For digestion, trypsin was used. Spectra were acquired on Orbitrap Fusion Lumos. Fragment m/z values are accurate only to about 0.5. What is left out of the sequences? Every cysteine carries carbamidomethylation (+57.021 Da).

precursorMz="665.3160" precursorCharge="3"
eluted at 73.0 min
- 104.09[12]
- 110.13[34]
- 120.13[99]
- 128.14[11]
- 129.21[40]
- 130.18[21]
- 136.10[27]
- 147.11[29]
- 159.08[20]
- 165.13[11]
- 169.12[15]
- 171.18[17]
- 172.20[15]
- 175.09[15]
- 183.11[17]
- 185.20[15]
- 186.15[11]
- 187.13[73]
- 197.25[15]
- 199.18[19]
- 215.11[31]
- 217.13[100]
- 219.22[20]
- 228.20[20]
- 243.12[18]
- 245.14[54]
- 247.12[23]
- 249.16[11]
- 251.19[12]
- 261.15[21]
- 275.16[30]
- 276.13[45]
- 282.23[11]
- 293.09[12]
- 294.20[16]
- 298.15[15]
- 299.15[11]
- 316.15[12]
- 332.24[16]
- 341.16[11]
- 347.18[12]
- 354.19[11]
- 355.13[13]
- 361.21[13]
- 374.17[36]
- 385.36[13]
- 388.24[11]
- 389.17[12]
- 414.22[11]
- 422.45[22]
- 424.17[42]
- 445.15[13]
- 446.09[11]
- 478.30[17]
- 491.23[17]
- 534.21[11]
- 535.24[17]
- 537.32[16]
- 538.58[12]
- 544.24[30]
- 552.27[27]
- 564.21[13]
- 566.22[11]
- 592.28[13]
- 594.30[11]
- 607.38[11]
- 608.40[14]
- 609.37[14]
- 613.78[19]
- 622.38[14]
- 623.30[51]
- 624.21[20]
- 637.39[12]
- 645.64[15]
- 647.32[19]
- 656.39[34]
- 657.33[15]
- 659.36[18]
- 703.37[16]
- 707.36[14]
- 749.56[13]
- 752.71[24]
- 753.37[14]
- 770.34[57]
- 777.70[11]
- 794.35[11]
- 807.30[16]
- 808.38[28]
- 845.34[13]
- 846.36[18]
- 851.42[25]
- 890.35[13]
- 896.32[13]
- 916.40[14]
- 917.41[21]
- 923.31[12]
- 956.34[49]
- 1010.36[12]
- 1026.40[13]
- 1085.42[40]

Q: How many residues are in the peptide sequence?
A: Residues: 17.

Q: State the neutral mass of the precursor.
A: 1992.926 Da; that is (m/z − 1.00728) times 3.

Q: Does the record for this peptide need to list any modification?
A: Negative.

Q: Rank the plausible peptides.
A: DVFQVDYTMTHLPDGQK (prob. 99%)

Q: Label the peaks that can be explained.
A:
104.09 → imm M
110.13 → imm H
120.13 → imm F
129.21 → y1-H2O
136.10 → imm Y
147.11 → y1
187.13 → a2
215.11 → b2
275.16 → y2
332.24 → y3
544.24 → y5
564.21 → y10++
703.37 → y12++
794.35 → y7
890.35 → y15++
1026.40 → y9

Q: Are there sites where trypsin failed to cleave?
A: No.